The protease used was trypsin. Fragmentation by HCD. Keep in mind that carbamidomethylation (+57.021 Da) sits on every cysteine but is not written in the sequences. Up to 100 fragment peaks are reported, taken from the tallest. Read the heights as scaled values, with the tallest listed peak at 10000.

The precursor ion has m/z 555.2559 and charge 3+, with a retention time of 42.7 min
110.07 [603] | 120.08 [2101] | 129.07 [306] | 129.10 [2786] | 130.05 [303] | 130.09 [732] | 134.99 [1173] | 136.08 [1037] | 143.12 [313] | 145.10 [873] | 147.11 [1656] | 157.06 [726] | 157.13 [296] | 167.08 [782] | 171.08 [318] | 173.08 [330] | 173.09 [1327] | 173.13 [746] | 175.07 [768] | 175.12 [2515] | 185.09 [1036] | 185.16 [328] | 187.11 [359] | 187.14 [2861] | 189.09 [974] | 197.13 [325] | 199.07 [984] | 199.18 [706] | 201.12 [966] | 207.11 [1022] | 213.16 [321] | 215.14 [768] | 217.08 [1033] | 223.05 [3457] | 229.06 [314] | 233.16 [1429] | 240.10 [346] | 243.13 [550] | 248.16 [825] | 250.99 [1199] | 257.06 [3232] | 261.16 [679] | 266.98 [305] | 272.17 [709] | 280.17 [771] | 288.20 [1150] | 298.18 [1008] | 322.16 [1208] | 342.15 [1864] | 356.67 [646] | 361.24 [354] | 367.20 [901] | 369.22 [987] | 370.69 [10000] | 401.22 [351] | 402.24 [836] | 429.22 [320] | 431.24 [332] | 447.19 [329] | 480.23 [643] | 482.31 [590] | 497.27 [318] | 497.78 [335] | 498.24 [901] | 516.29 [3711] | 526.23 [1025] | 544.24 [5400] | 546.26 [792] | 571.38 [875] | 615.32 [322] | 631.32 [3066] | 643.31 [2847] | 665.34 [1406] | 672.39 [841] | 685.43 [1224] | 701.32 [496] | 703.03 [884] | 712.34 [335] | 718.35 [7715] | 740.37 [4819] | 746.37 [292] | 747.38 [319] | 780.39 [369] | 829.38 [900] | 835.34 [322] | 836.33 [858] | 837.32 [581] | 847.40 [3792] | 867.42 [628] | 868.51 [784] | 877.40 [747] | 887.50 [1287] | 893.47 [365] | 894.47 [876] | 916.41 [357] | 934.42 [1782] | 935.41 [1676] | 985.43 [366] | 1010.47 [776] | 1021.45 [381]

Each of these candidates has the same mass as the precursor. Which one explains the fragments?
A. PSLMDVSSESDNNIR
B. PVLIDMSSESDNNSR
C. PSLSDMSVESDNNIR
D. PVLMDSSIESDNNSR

PSLMDVSSESDNNIR, option A. Matched b and y ions stand at 13 for A, 2 for B, 9 for C and 5 for D.

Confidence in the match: high, 99%
Explained peaks:
167.08 b2-H2O+
175.12 y1+
185.09 b2+
280.17 b3-H2O+
288.20 y2+
298.18 b3+
401.22 a4+
402.24 y3+
429.22 b4+
447.19 int SLMD
516.29 y4+
526.23 b5-H2O+
544.24 b5+
615.32 a6+
631.32 y5+
643.31 b6+
701.32 y6-NH3+
718.35 y6+
829.38 y7-H2O+
916.41 y8-H2O+
934.42 y8+
1021.45 y9+